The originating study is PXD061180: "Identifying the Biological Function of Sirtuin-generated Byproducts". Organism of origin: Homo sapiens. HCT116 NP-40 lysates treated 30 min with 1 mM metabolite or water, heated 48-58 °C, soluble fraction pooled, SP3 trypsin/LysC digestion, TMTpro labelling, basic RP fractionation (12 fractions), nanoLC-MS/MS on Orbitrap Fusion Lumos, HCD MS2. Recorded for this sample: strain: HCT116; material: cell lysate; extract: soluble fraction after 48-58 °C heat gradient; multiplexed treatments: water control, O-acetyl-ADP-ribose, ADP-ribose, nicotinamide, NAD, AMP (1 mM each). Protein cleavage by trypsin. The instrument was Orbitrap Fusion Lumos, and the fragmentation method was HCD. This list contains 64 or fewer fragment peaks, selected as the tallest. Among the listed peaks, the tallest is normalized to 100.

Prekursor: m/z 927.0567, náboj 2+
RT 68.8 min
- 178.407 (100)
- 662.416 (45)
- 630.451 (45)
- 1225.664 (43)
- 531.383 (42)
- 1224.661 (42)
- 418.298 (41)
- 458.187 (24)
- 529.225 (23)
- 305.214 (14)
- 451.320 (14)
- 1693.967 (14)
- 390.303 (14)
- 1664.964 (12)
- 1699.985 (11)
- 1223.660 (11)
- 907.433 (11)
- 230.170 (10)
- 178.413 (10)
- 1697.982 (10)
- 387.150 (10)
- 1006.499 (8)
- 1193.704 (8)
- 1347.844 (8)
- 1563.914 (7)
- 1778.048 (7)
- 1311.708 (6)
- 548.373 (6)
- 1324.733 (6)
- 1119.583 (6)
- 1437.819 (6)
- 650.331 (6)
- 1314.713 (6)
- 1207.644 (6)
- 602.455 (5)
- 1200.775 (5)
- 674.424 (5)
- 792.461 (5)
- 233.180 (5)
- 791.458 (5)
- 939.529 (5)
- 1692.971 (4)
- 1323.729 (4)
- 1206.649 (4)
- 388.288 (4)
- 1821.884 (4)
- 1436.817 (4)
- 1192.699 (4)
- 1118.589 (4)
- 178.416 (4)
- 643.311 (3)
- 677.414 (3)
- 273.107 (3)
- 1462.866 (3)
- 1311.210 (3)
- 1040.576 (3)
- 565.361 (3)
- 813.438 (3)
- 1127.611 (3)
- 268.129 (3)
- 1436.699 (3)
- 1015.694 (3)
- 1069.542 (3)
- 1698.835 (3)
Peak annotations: 662.416 = y3; 630.451 = b3; 531.383 = b2; 418.298 = b1; 305.214 = tag ion; 451.320 = y1; 390.303 = a1; 1223.660 = y8; 602.455 = a3; 791.458 = y4; 565.361 = y2
Potential peptides: {"(tmtpro)-ILVPSTFEPNK(tmtpro)": "almost certain, 99%"}
Elemental formula: C74[13C]14H143N15[15N]4O23 | Precursor mass error: +1.8 ppm | Bonds covered: 7 of 10 | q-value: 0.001 | Protein: Calpain-2 catalytic subunit (CAPN2, P17655) | Position in protein: 483-493 | Organism: Homo sapiens | Precursor neutral mass: 1852.099 Da